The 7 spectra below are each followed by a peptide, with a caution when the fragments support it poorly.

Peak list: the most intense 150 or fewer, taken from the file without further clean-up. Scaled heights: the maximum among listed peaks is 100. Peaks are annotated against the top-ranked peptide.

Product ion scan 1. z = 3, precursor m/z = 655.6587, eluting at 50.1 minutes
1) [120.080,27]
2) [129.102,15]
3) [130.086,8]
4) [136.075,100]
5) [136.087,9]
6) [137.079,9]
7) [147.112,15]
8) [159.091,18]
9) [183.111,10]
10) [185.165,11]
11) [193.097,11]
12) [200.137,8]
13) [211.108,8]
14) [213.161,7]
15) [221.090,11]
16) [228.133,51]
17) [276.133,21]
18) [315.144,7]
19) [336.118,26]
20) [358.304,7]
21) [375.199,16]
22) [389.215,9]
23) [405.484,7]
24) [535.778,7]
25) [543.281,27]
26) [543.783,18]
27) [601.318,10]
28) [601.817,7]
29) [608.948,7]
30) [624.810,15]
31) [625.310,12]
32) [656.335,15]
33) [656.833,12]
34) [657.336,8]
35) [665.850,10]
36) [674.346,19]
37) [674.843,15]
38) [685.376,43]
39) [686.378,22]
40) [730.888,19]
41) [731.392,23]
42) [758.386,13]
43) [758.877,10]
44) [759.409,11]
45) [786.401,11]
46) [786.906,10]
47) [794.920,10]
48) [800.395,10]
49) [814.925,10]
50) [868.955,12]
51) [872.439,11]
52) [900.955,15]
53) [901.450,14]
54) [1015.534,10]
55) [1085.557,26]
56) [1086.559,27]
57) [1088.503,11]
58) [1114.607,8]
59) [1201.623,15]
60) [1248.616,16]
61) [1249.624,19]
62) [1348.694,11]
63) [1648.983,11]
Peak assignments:
y_5: 685.376
y_6: 800.395
y_8: 1015.534
y_9: 1114.607
y_10: 1201.623
y_10++: 601.318
y_12++: 758.386
y_13++: 814.925
y_14++: 872.439
y_15++: 900.955
b_2: 221.090
b_3: 336.118
a_2: 193.097
immonium Y: 136.075
immonium W: 159.091
immonium Y isotope: 137.079
y_10++ isotope: 601.817
y_5 isotope: 686.378
y_15++ isotope: 901.450
Top hit: YGDLWQSVSKDPINWR with an M+1 precursor (confidence 0.99)
Bond coverage: 9 of 15
Observed mass: 1963.954 Da (M+1 peak)

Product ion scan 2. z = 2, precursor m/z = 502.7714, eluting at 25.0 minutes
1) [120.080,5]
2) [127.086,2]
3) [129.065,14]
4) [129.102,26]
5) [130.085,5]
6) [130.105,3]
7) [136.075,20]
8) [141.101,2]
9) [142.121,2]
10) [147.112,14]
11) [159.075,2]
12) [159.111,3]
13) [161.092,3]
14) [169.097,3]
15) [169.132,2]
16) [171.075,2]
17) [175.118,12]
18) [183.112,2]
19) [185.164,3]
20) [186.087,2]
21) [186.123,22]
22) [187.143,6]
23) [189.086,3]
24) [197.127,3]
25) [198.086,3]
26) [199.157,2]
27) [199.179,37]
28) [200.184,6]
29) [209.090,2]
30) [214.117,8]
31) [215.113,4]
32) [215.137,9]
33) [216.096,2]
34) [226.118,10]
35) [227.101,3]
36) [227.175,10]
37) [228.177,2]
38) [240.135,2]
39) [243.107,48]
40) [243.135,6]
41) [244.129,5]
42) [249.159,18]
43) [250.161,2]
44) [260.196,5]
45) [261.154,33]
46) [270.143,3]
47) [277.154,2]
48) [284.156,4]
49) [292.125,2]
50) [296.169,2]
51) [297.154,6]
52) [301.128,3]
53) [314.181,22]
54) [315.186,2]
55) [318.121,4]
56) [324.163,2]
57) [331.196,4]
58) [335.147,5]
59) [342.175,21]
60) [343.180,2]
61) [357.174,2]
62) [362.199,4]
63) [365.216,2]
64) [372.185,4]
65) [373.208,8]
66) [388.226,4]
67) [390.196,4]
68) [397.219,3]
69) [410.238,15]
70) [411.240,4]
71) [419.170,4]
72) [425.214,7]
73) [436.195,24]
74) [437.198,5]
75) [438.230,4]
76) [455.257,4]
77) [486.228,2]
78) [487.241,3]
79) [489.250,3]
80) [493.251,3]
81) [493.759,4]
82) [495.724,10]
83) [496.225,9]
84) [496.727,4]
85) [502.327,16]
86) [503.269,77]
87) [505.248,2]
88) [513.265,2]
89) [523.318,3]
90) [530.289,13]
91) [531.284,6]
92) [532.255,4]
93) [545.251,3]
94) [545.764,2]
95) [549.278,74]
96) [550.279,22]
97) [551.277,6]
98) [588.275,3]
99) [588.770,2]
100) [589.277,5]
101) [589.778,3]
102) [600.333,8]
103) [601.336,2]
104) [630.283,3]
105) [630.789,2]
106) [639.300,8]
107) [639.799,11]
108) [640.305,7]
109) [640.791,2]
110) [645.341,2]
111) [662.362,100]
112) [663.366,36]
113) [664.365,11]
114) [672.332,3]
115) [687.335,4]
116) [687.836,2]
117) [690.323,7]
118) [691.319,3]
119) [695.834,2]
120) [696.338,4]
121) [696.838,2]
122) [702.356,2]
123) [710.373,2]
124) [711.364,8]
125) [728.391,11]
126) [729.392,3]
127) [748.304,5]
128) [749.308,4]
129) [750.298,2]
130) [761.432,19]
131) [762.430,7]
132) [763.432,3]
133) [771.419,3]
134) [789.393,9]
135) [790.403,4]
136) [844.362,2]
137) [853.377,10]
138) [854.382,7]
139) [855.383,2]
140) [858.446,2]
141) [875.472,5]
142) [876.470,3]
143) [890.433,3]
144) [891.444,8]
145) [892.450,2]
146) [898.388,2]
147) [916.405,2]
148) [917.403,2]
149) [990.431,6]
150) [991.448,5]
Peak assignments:
y_1: 175.118
y_2: 335.147
y_3: 436.195
y_4: 549.278
y_5: 662.362
y_6: 761.432
y_7: 875.472
b_2: 129.065
b_3: 243.107
b_4: 342.175
b_5: 455.257
y_2-NH3: 318.121
y_3-NH3: 419.170
y_4-NH3: 532.255
y_5-NH3: 645.341
y_7-NH3: 858.446
b_4-H2O: 324.163
b_5-NH3: 438.230
a_3: 215.113
a_4: 314.181
precursor-NH3++: 493.759
a_4 isotope: 315.186
b_4 isotope: 343.180
y_3 isotope: 437.198
y_4 isotope: 550.279
y_5 isotope: 663.366
y_5 2nd isotope: 664.365
y_6 isotope: 762.430
y_6 2nd isotope: 763.432
y_7 isotope: 876.470
Top hit: GANVILTC(cam)R with an M+1 precursor (confidence 0.99)
Bond coverage: 7 of 8
Observed mass: 1003.528 Da (M+1 peak)

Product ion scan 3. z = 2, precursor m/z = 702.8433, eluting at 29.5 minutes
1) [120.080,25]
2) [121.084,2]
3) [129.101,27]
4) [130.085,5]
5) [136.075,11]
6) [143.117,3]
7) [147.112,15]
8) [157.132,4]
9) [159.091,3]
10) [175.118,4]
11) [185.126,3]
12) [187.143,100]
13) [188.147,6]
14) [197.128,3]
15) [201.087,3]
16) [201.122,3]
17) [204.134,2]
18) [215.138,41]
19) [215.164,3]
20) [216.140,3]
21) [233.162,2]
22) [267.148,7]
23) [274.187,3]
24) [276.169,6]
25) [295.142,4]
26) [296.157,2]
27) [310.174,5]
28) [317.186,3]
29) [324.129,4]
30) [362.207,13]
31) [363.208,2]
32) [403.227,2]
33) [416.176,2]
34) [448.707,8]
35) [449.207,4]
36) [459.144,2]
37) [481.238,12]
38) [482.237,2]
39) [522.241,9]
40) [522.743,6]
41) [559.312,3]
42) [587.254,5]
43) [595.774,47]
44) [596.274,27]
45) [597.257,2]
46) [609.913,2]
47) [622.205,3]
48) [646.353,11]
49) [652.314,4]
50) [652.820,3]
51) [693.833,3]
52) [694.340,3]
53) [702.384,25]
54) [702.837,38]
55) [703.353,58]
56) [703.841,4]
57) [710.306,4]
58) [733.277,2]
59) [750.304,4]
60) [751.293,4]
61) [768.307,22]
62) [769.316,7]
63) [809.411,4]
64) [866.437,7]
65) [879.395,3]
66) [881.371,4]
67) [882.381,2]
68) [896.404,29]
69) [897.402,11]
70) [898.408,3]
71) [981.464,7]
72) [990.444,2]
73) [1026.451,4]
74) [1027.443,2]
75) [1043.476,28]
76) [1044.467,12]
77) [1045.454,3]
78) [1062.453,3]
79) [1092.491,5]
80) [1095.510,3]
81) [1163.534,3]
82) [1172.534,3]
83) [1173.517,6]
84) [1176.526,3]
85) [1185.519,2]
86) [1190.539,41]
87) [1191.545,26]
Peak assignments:
y_1: 147.112
y_2: 310.174
y_4: 481.238
y_6: 768.307
y_7: 896.404
y_7++: 448.707
y_8: 1043.476
y_8++: 522.241
y_9: 1190.539
y_9++: 595.774
y_10++: 652.314
b_2: 215.138
b_3: 362.207
b_6: 809.411
b_8: 981.464
b_9: 1095.510
y_1-H2O: 129.101
y_1-NH3: 130.085
y_6-H2O: 750.304
y_6-NH3: 751.293
y_8-NH3: 1026.451
y_9-H2O: 1172.534
y_9-NH3: 1173.517
y_9-NH3++: 587.254
b_2-H2O: 197.128
a_2: 187.143
precursor-H2O++: 693.833
precursor++: 702.837
internal FF-CO: 267.148
internal FK: 276.169
internal FF: 295.142
internal KD(cam)D: 416.176
internal D(cam)DGN: 459.144
immonium F: 120.080
immonium Y: 136.075
immonium F isotope: 121.084
a_2 isotope: 188.147
b_2 isotope: 216.140
b_3 isotope: 363.208
y_7++ isotope: 449.207
y_4 isotope: 482.237
y_8++ isotope: 522.743
y_9++ isotope: 596.274
y_10++ isotope: 652.820
precursor-H2O++ isotope: 694.340
y_6 isotope: 769.316
y_7 isotope: 897.402
y_7 2nd isotope: 898.408
y_9 isotope: 1191.545
Top hit: TIFFKD(cam)DGNYK (confidence 0.70); else TIFFKDD(cam)GNYK (confidence 0.05)
Observed mass: 1403.672 Da

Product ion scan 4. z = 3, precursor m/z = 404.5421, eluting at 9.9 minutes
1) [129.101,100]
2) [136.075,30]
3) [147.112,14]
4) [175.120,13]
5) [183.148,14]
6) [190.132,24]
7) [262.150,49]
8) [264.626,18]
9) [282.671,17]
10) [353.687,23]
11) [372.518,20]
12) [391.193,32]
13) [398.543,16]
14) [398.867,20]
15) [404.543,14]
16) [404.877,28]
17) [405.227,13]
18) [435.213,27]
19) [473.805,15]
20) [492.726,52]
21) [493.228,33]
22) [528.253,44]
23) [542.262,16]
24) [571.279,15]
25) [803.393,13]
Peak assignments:
y_1: 175.120
y_2: 262.150
y_3: 391.193
y_4: 528.253
y_4++: 264.626
y_8++: 435.213
y_9++: 492.726
y_10++: 542.262
b_6: 571.279
precursor-H2O+++: 398.543
precursor-NH3+++: 398.867
precursor+++: 404.543
y_9++ isotope: 493.228
Top hit: KVN(deam)GGNLHESR (confidence 0.95)
Bond coverage: 8 of 10
Observed mass: 1210.604 Da

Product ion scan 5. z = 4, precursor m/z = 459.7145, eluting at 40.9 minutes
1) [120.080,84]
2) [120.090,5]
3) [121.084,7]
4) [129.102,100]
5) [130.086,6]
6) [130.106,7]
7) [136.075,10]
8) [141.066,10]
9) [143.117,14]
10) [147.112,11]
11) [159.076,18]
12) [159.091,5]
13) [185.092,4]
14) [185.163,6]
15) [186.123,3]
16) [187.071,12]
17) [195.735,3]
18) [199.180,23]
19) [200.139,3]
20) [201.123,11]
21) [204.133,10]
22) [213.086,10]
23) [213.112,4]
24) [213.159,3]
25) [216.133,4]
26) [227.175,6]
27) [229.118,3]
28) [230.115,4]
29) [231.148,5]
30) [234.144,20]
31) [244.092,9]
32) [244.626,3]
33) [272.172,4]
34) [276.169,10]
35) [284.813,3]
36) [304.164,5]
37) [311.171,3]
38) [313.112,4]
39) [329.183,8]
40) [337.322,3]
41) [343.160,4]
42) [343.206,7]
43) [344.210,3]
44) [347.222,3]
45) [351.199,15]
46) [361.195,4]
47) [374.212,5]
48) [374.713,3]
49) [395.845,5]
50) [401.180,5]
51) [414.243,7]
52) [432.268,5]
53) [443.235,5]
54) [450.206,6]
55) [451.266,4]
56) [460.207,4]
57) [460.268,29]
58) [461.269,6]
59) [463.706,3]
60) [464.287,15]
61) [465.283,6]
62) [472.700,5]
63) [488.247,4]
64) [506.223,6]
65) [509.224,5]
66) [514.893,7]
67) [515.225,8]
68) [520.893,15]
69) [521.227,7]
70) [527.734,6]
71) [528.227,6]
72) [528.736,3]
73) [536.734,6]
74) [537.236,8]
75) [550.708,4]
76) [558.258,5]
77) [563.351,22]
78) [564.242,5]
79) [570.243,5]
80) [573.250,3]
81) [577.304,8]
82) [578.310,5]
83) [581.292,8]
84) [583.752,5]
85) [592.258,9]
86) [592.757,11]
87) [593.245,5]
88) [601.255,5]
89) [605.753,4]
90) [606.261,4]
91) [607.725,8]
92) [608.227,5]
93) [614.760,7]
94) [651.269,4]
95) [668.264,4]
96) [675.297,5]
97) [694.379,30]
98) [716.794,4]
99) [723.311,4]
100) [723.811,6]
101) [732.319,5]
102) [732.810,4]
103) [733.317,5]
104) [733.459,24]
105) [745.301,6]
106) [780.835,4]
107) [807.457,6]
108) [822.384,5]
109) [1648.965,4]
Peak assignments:
y_1: 147.112
y_2: 234.144
y_3: 347.222
y_10++: 601.255
y_12++: 732.319
y_13++: 780.835
b_2: 276.169
b_4: 488.247
b_4++: 244.626
b_9++: 573.250
b_12++: 745.301
y_1-H2O: 129.102
y_1-NH3: 130.086
y_2-H2O: 216.133
y_10-H2O++: 592.258
y_10-NH3++: 592.757
y_12-H2O++: 723.311
y_12-NH3++: 723.811
b_9-H2O++: 564.242
b_10-H2O++: 614.760
immonium F: 120.080
immonium F isotope: 121.084
y_1-H2O isotope: 130.106
Top hit: FKPDFEEITTENISK and a calcium ion in place of two protons (+37.947 Da), position not fixed by the fragments (confidence 0.90)
Observed mass: 1834.829 Da

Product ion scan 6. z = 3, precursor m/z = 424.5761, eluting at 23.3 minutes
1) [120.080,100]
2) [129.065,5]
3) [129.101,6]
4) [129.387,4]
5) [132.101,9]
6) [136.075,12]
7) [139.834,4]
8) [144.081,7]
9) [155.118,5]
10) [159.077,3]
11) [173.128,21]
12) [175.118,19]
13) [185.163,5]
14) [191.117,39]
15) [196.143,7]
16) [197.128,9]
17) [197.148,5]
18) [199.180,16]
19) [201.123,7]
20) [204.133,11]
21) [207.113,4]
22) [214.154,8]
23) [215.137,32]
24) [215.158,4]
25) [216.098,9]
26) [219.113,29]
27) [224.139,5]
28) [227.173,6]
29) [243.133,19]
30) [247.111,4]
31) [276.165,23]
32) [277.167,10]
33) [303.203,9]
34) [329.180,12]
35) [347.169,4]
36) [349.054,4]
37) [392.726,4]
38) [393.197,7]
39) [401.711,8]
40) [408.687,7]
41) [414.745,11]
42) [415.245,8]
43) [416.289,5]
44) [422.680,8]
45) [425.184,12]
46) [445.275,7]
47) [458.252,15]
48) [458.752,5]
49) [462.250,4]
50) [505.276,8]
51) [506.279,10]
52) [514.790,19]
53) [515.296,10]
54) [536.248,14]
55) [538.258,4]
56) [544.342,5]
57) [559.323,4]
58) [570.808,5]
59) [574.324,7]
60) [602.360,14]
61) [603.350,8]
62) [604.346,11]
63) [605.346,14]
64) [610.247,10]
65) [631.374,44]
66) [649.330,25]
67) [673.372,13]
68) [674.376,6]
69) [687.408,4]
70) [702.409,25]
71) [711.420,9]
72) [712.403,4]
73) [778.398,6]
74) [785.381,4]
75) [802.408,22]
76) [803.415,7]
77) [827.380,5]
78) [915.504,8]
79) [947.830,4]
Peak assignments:
y_1: 175.118
y_4: 559.323
y_5: 673.372
y_6: 802.408
y_6++: 401.711
y_7: 915.504
y_7++: 458.252
y_8++: 514.790
b_2: 243.133
y_6-NH3: 785.381
y_6-NH3++: 393.197
y_8-NH3++: 506.279
y_9-NH3++: 570.808
a_2: 215.137
y_7++ isotope: 458.752
y_8++ isotope: 515.296
y_5 isotope: 674.376
y_6 isotope: 803.415
Top hit: LELLENQQKR with an M+1 precursor (confidence 0.99)
Bond coverage: 6 of 9
Observed mass: 1270.706 Da (M+1 peak)

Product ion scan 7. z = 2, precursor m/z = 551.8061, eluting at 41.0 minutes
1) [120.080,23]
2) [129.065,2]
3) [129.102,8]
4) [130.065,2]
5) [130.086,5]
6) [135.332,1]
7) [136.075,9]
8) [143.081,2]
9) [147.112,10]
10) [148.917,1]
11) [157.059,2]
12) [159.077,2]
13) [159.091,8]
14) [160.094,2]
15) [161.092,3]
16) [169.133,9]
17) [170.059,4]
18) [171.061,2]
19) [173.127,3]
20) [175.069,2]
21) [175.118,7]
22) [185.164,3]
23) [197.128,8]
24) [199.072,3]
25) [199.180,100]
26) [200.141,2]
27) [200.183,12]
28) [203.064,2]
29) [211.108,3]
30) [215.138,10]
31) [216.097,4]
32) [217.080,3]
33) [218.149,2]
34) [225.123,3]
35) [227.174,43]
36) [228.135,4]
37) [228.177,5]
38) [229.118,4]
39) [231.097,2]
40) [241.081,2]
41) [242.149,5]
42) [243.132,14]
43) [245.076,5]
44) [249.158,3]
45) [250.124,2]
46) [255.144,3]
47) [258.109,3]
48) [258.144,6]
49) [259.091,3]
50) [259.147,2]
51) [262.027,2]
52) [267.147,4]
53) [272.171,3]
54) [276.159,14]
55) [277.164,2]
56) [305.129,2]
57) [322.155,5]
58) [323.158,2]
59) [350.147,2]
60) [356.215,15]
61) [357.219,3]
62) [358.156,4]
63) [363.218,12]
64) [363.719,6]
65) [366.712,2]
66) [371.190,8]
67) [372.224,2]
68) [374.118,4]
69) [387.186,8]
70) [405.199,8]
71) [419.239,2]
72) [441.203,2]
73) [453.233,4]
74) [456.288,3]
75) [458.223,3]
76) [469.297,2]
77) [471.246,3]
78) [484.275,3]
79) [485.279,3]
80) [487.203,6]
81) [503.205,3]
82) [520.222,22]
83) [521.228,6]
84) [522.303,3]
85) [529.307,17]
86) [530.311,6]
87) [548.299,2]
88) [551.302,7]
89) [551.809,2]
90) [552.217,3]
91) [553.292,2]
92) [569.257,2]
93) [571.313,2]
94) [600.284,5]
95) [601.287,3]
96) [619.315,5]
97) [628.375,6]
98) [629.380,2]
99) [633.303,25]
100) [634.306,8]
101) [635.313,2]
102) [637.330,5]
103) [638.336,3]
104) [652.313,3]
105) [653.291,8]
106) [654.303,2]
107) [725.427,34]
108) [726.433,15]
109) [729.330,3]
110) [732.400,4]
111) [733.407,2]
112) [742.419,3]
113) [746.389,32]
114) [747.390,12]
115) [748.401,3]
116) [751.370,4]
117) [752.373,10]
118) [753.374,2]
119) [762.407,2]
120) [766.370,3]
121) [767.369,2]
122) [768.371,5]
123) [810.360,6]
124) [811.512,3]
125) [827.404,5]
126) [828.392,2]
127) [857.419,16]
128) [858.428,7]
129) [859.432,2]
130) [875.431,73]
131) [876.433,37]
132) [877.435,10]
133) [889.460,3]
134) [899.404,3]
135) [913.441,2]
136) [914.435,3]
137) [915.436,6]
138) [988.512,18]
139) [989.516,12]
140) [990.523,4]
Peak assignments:
y_1: 147.112
y_3: 405.199
y_4: 520.222
y_5: 633.303
y_6: 746.389
y_7: 875.431
y_8: 988.512
b_2: 227.174
b_3: 356.215
b_4: 469.297
y_1-H2O: 129.102
y_1-NH3: 130.086
y_2-H2O: 258.144
y_3-H2O: 387.186
y_7-H2O: 857.419
a_2: 199.180
precursor++: 551.302
internal LE-CO: 215.138
internal DE-CO: 217.080
internal LE-H2O: 225.123
internal ID: 229.118
internal EE-CO: 231.097
internal EE-H2O: 241.081
internal LE: 243.132
internal DE: 245.076
internal EE: 259.091
internal IDE: 358.156
internal DEE: 374.118
internal ELID: 471.246
internal IDEE: 487.203
a_2 isotope: 200.183
b_2 isotope: 228.177
y_2-H2O isotope: 259.147
b_3 isotope: 357.219
y_4 isotope: 521.228
precursor++ isotope: 551.809
y_5 isotope: 634.306
y_5 2nd isotope: 635.313
y_6 isotope: 747.390
y_7-H2O isotope: 858.428
y_7-H2O 2nd isotope: 859.432
y_7 isotope: 876.433
y_7 2nd isotope: 877.435
y_8 isotope: 989.516
y_8 2nd isotope: 990.523
Top hit: LLELIDEEK with an M+1 precursor (confidence 0.99)
Bond coverage: 7 of 8
Observed mass: 1101.598 Da (M+1 peak)

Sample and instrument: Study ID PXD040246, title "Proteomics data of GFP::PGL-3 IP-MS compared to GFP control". Organism: Caenorhabditis elegans. Conditions of this sample: material: embryos; treatment: heat stress (26 °C); extract: GFP-Trap immunoprecipitation. The protease used was trypsin. Spectra from Orbitrap Exploris 480, fragmentation method HCD.